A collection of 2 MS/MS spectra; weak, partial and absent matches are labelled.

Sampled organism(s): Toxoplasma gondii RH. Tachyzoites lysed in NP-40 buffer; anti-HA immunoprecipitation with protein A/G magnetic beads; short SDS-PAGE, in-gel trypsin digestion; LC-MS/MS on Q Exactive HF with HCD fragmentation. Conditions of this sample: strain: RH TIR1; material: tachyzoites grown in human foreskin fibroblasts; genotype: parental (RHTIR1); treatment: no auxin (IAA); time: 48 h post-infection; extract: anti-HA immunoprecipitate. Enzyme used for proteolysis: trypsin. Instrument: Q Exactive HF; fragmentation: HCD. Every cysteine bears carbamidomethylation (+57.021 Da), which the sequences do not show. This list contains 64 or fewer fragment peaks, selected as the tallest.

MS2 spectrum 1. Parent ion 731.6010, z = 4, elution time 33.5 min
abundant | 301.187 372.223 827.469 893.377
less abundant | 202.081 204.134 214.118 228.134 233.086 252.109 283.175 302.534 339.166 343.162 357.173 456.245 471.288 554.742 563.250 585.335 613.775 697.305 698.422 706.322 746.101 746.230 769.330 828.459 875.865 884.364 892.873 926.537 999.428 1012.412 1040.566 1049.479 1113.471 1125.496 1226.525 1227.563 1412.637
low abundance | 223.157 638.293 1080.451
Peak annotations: 204.134 = y2 | 301.187 = y3 | 372.223 = y4 | 471.288 = y5 | 585.335 = y6 | 698.422 = y7 | 827.469 = y8 | 926.537 = y9 | 1040.566 = y10 | 252.109 = b2 | 638.293 = b5 | 769.330 = b6 | 884.364 = b7 | 1012.412 = b8 | 1125.496 = b9 | 563.250 = b9^2+ | 1226.525 = b10 | 613.775 = b10^2+ | 706.322 = b12^2+ | 892.873 = b16^2+ | 999.428 = b18^2+ | 1113.471 = b20^2+ | 283.175 = y3-H2O | 554.742 = b9-NH3^2+ | 697.305 = b12-H2O^2+ | 202.081 = internal NS | 214.118 = internal VN | 228.134 = internal IN | 343.162 = internal NVE | 456.245 = internal NVEI | 893.377 = b16^2+ M+1
ID: NHKEEMS[Formyl]QLTGQNSGDVNVEINVAPGK - strong
Modifications: formylation on S7 | Formula: C120H195N37O46S | Explained intensity: 83%

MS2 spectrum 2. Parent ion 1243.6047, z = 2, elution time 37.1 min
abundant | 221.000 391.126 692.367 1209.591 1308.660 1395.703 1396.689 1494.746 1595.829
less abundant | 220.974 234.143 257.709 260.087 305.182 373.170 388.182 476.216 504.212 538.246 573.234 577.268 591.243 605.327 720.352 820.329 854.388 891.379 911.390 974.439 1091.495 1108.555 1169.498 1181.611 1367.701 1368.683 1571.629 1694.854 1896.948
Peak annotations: 234.143 = y2 | 305.182 = y3 | 605.327 = y6 | 720.352 = y7 | 1108.555 = y11 | 1209.591 = y12 | 1308.660 = y13 | 1395.703 = y14 | 1494.746 = y15 | 1595.829 = y16 | 1694.854 = y17 | 391.126 = b4 | 504.212 = b5 | 591.243 = b6 | 891.379 = b9 | 1091.495 = b11 | 573.234 = b6-H2O | 974.439 = b10-H2O | 476.216 = a5 | 260.087 = internal SGD | 373.170 = internal SGDL | 388.182 = internal SSNV
ID: MSGDLSSNVTVSVTSSTIS[Formyl]SNVASK - very weak; MSGDLSSNVTVSVTS[Formyl]STISSNVASK - very weak; MSGDLSSNVTVSVTSS[Formyl]TISSNVASK - very weak; MSGDLSSNVTVSVTSST[Formyl]ISSNVASK - very weak